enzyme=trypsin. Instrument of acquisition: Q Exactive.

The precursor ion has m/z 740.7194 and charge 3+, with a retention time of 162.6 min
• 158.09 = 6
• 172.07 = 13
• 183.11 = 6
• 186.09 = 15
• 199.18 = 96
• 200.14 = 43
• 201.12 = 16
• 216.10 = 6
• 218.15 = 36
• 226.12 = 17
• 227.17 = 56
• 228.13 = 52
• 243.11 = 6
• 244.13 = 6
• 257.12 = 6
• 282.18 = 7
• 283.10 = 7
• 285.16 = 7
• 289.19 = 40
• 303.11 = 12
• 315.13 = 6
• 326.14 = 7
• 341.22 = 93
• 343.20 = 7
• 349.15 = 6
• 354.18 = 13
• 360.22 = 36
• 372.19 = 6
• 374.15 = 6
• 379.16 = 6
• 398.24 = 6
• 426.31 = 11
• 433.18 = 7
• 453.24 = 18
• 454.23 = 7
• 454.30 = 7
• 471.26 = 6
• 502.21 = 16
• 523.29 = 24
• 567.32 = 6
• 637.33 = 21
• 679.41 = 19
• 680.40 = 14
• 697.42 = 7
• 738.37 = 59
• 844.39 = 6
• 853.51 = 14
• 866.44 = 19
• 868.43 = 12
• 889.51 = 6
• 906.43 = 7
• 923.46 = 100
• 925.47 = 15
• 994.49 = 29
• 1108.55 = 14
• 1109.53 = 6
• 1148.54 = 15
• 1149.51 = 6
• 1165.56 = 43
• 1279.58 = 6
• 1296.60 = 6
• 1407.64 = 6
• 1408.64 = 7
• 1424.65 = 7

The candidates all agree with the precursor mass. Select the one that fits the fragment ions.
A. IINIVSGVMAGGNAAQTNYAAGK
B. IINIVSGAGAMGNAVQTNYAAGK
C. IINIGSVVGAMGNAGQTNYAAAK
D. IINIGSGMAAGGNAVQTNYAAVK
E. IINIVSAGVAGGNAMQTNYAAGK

Pick C, IINIGSVVGAMGNAGQTNYAAAK.

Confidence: confident
What each peak is:
158.09,NA-CO internal
172.07,GN internal
186.09,NA internal
199.18,a2
200.14,y2-H2O
201.12,y2-NH3
216.10,TN internal
218.15,y2
226.12,GSV-H2O internal
227.17,b2
228.13,IN internal
243.11,GNA internal
244.13,GSV internal
257.12,AGQ internal
285.16,NIG internal
289.19,y3
303.11,MGN internal
341.22,b3
343.20,y4-NH3
349.15,NYA internal
360.22,y4
372.19,NIGS internal
374.15,AMGN internal
379.16,TNY internal
398.24,INIG internal
426.31,a4
454.30,b4
523.29,y5
637.33,y6
679.41,b7-H2O
680.40,b7-NH3
697.42,b7
738.37,y7
853.51,b9
866.44,y8
906.43,y9-NH3
923.46,y9
994.49,y10
1108.55,y11
1148.54,y12-NH3
1165.56,y12
1279.58,y13-NH3
1296.60,y13
1407.64,y15-NH3
1408.64,y15-NH3 isotope
1424.65,y15